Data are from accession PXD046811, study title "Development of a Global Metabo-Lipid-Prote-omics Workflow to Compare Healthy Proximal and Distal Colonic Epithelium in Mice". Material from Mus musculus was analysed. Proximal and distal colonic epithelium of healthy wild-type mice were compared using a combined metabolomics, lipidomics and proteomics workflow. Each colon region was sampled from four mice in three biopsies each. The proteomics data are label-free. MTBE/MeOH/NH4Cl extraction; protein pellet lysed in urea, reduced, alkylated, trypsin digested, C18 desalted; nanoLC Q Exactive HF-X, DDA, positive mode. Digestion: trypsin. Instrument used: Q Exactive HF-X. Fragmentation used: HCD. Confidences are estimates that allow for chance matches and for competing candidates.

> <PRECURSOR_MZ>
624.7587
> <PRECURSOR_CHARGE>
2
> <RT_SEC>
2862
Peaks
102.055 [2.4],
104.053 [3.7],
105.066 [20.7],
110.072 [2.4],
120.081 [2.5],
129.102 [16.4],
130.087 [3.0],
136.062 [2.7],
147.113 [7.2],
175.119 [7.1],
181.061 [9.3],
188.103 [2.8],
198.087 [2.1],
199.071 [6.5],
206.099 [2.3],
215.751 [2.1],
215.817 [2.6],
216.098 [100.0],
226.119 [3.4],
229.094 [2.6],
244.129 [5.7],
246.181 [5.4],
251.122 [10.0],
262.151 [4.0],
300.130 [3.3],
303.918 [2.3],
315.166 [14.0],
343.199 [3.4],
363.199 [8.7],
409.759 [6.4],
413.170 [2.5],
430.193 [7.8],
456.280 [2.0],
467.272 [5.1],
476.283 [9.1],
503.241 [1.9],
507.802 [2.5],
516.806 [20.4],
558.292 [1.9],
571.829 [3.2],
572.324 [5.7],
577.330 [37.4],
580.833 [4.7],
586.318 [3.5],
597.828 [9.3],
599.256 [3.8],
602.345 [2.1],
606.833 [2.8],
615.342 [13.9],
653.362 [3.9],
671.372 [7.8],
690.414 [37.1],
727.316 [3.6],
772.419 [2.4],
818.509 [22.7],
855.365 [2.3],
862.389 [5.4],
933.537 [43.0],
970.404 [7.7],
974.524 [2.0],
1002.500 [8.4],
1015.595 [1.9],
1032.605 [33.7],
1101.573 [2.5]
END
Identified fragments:
| m/z | ion |
|---|---|
| 175.119 | y1 |
| 599.256 | y4 |
| 300.130 | y4(2+) |
| 727.316 | y5 |
| 855.365 | y6 |
| 970.404 | y7 |
| 251.122 | a2 |
| 104.053 | imm. M |
| 120.081 | imm. F |
Leading candidate: MFDQQTC(+57.02)YR
ID confidence: strong
Molecular formula: C52H77N15O17S2; Monoisotopic mass: 1247.5063 Da; Intensity explained: 7%; Source protein: A-kinase anchor protein 13 (Akap13, E9Q394); Protein positions: 1627-1635; Protein's organism: Mus musculus; Residues whose order the peaks leave open: M1-F2, T6-Y8
Likely also present: SQVDKLTLTSR/2 at m/z 624.35, with b2 216.098, y2 262.151, b3 315.166, y3 363.199, b4 430.193, y4 476.283, y5 577.330, b6 671.372, y6 690.414, b7 772.419, y7 818.509, y8 933.537, y9 1032.605